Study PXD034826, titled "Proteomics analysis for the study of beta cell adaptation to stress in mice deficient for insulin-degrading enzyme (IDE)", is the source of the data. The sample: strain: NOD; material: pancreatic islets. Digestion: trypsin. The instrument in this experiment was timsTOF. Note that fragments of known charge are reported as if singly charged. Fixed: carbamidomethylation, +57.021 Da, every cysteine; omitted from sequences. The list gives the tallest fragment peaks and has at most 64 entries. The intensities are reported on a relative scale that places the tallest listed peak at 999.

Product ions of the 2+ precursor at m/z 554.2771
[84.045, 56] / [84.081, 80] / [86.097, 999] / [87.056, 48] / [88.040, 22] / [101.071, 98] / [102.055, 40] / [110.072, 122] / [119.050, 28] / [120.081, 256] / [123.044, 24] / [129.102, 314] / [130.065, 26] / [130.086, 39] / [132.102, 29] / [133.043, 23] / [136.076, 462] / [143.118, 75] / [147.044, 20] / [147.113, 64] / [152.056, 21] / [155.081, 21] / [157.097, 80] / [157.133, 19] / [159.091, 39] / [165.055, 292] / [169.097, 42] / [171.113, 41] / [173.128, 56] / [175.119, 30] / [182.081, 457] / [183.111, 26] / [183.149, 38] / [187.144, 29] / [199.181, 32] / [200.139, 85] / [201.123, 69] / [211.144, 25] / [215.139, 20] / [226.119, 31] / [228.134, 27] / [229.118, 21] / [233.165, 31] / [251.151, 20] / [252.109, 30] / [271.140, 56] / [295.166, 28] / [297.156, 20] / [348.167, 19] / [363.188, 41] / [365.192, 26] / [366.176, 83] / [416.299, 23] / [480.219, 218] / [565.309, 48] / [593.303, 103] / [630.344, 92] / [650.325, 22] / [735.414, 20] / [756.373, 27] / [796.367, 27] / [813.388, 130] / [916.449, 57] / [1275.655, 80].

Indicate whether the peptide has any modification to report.
No, none to report.

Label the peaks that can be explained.
182.081	y1 +Y
295.166	y2 +L
229.118	b2 +DI
366.176	b3 +H
480.219	b4 +N
593.303	b5 +I
297.156	b5++
756.373	b6 +Y
813.388	b7 +G
348.167	b3-H2O
796.367	b7-NH3
88.040	a1
201.123	a2
565.309	a5
143.118	int. GL-CO
171.113	int. GL
200.139	int. NI-CO
228.134	int. NI
251.151	int. IH
252.109	int. HN
365.192	int. IHN
86.097	imm(L/I)
87.056	imm(N)
110.072	imm(H)
136.076	imm(Y)

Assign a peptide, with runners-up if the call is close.
DIHNIYGLY (99%)

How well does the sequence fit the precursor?
Since the calculated m/z is 554.2771, the error works out to 0.0 ppm.

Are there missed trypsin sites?
No site was missed.

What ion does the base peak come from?
m/z 86.097 is imm(L/I): the immonium ion of leucine or isoleucine.